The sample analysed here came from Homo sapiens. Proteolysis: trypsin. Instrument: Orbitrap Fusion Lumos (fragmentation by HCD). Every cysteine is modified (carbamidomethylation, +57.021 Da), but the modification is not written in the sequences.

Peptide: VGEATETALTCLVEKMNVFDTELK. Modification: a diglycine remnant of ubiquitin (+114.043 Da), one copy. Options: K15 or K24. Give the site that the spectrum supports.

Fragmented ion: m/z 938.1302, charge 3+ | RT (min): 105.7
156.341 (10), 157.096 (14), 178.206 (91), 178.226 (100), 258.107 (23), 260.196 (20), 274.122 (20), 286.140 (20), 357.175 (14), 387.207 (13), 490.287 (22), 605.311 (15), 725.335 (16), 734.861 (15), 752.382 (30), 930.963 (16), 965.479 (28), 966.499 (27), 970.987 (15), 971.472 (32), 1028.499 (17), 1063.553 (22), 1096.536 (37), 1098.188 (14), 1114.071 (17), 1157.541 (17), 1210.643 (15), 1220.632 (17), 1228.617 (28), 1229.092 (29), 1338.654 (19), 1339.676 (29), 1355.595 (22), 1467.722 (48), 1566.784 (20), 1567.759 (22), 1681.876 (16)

K15 is the modified position, so the peptide reads VGEATETALTCLVEK[GG]MNVFDTELK. A modification at K15 accounts for y2 at 260.196, y4 at 490.287 and y6 at 752.382, whereas one at K24 does not.

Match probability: 99%
Fragment ions:
b2 157.10
internal GEA 258.11
y2 260.20
b3 286.14
b4 357.18
y4 490.29
y5 605.31
y6 752.38
y8 965.48
y15^2+ 970.99
y9 1096.54
y20^2+ 1228.62
y10 1338.65
y11 1467.72
y12 1566.78